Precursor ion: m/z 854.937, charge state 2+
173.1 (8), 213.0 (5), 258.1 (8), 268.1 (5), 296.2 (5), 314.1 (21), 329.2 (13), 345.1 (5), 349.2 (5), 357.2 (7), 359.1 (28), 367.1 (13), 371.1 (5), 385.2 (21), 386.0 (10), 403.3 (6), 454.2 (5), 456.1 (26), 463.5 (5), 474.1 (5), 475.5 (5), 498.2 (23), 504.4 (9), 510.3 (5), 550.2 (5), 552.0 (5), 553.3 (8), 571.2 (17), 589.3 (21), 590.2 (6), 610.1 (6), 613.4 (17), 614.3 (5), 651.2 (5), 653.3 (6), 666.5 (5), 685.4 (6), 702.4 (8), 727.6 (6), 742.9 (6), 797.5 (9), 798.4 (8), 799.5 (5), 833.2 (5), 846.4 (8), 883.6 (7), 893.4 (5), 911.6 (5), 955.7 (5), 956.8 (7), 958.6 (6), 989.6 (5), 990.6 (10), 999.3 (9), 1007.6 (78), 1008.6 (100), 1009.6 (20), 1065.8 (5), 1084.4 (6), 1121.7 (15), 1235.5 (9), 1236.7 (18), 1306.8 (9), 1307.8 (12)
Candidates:
1. ETTAADIPLAIDHWR | high, 99%
Bond coverage: 6 of 14
Protein: Aldehyde dehydrogenase (aldA, A0A1S1P1Q5)
Location: 113-127
Order not fixed by the main ion series: E1-A4, A5-D6, P8-L9, A10-I11, H13-R15
Fragment annotation: 498.2 y3, 613.4 y4, 797.5 y6, 1007.6 y8, 504.4 y8 2+, 1306.8 y11, 403.3 b4, 589.3 b6, 702.4 b7, 893.4 y7-NH3, 989.6 y8-H2O, 990.6 y8-NH3, 314.1 b3-H2O, 385.2 b4-H2O, 571.2 b6-H2O, 456.1 y7 2+ or b5-H2O, 590.2 b6 iso1, 614.3 y4 iso1

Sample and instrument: The sample was prepared from Methylorubrum extorquens PA1. Experimental condition: strain: PA1; material: bacterial cells. The protease here was trypsin. Recorded with HCD fragmentation (instrument: Orbitrap Fusion). Low-resolution MS/MS; allow 0.5 m/z on fragment masses.